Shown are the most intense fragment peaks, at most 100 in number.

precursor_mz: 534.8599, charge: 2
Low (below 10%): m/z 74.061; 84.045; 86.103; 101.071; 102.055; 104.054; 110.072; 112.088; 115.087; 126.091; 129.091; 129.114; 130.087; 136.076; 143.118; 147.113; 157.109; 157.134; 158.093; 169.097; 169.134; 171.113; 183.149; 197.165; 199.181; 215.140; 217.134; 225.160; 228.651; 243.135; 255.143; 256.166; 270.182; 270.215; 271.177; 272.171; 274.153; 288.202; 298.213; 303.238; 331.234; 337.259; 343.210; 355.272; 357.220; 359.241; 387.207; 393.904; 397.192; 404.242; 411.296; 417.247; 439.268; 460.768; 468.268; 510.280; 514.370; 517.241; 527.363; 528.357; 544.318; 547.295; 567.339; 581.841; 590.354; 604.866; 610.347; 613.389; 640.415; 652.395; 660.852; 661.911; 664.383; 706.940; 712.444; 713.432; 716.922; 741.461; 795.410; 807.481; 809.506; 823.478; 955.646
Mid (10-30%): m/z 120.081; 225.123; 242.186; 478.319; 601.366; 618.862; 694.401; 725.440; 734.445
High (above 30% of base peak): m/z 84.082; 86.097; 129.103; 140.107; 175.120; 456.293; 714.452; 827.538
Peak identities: {"y1": 175.120, "y3": 417.247, "y4": 601.366, "y5": 714.452, "y6": 827.538, "y7": 955.646, "y7++": 478.319, "b2": 242.186, "b3": 355.272, "y1-H2O": 157.109, "y1-NH3": 158.093, "b2-NH3": 225.160, "b3-H2O": 337.259, "internal LLK[Propionyl]": 411.296, "imm E-H2O": 84.045, "imm K-NH3": 84.082, "imm L/I": 86.097, "imm E": 102.055, "imm R-NH3": 112.088, "imm R": 129.114}
Candidate: LKLLK[Propionyl]LER [probable, 90%]
Modifications: propionylation on K5 | Error: -1.3 ppm | Backbone bonds with an ion: 6 of 7 | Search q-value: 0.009 | Organism: Homo sapiens | Measured neutral mass: 1067.705 Da | Stretches of unproven order: L6-E7

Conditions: Taxonomy: Homo sapiens. Sample conditions: strain: U2OS; material: cells (histone gel bands from total extract). Cleavage enzyme: trypsin. Precursors were fragmented using HCD; instrument: Q Exactive HF.